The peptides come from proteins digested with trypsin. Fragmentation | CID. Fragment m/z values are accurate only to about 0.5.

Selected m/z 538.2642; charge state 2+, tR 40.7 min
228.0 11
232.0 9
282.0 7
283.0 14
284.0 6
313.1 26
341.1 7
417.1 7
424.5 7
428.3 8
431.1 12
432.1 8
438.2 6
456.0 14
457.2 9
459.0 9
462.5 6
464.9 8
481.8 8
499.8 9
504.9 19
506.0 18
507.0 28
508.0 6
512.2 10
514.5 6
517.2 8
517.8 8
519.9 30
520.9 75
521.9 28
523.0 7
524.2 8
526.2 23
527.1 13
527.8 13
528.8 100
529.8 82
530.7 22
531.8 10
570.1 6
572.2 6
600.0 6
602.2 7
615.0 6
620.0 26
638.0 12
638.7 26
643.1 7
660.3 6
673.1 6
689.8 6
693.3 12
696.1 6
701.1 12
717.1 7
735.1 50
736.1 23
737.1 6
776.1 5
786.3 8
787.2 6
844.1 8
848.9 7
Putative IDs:
  LGGIDLC[Carbamidomethyl]DGR, 95%
Chemical formula: C43H74N14O16S
Calculated mass: 1074.5128 Da
Neutral mass: 1074.514 Da
Peak labels: 232.0 is y2, 507.0 is y4, 620.0 is y5, 735.1 is y6, 424.5 is y7^2, 481.8 is y9^2, 228.0 is b3, 341.1 is b4, 456.0 is b5, 844.1 is b8, 717.1 is y6-18, 313.1 is a4, 701.1 is a7, 528.8 is precursor-18^2, 508.0 is y4+i, 736.1 is y6+i